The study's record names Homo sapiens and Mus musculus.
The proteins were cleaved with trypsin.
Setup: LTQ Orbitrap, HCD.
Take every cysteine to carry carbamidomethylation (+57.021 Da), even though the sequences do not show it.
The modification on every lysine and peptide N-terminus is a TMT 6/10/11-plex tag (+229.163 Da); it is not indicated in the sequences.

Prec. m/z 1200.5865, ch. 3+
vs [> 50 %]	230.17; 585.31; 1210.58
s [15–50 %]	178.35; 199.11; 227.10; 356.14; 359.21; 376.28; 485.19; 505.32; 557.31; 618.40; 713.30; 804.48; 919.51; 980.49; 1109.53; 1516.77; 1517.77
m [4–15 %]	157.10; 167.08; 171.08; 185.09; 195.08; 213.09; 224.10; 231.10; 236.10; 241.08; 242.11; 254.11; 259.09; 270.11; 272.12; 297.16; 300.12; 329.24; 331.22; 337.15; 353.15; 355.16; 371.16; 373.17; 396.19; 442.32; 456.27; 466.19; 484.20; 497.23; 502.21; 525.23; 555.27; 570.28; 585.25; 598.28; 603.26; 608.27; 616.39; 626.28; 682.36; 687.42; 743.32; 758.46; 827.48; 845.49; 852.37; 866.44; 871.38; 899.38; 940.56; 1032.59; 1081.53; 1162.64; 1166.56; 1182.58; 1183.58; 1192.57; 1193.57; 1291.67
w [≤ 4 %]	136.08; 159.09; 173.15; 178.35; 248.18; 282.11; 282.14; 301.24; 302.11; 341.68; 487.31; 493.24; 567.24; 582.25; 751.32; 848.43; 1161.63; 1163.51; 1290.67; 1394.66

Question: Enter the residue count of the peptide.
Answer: Residue count: 28.

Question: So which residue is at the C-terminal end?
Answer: Residue: lysine (K).

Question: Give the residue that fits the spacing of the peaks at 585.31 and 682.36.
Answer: Gap 97.05: proline (P), residue mass 97.05.

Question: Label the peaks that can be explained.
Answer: 376.28 y1 +K, 505.32 y2 +E, 618.40 y3 +I, 804.48 y4 +W, 919.51 y5 +D, 1032.59 y6 +I, 1161.63 y7 +E, 1290.67 y8 +E, 1516.77 y10 +PE, 359.21 b1 +E, 456.27 b2 +P, 585.31 b3 +E, 682.36 b4 +P, 866.44 b6 +PS, 980.49 b7 +N, 1109.53 b8 +E, 1210.58 b9 +T, 1394.66 b11 +PS, 487.31 y2-18, 848.43 b6-18, 1192.57 b9-18, 331.22 a1, 557.31 a3, 1081.53 a8, 1182.58 a9, 157.10 internal PS-28, 167.08 internal PS-18, 185.09 internal PS, 199.11 internal TP, 213.09 internal ET-18, 227.10 internal PE, 231.10 internal ET, 241.08 internal EE-18, 254.11 internal PSS-18, 259.09 internal EE, 272.12 internal PSS, 282.14 internal PPS, 302.11 internal DW, 356.14 internal PEE, 373.17 internal TPSS, 396.19 internal PPSN, 485.19 internal PEEE, 502.21 internal PSSTE, 525.23 internal PPSNE, 603.26 internal PSSTET, 626.28 internal PPSNET, 713.30 internal PEEEID, 159.09 immonium W, 230.17 whole tag, 1162.64 y7+i, 1183.58 a9+i, 1193.57 b9-18+i, 1291.67 y8+i, 1517.77 y10+i

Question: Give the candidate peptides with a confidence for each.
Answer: EPEPPSNETPSSTETSAIPEEEIDWIEK
Assignment confidence: high